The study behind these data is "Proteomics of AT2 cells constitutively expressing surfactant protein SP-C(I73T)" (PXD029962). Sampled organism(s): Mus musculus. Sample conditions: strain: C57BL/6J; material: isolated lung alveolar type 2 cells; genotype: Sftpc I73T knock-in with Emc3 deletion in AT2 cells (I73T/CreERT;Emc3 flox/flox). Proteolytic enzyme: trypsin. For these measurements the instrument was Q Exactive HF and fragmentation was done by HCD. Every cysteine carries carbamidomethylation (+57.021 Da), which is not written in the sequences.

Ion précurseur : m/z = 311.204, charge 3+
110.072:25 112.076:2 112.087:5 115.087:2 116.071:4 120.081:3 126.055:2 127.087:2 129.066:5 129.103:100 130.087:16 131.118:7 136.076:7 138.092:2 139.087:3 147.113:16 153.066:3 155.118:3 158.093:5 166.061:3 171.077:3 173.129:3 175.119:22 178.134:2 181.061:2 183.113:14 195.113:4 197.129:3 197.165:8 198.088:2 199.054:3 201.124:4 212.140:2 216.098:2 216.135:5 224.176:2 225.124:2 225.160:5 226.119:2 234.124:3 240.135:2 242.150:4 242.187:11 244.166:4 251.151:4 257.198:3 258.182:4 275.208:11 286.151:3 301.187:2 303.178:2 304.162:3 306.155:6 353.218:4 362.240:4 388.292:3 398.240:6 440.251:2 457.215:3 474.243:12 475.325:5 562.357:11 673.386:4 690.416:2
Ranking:
1) KLQSSLKK, probability 99%
PTMs: none; Chemical formula: C41H78N12O12; Explained intensity: 47%; Backbone bonds with an ion: 6 of 7; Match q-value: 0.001; Taxon: Mus musculus; Order not fixed by the main ion series: K1-L2
Ion assignments: 129.103 [y1-H2O], 130.087 [y1-NH3], 147.113 [y1], 224.176 [b2-H2O], 225.160 [b2-NH3], 242.187 [b2], 257.198 [y2-H2O], 258.182 [y2-NH3], 275.208 [y2], 353.218 [b3-NH3], 388.292 [y3], 440.251 [b4-NH3], 475.325 [y4], 562.357 [y5], 673.386 [y6-NH3], 690.416 [y6]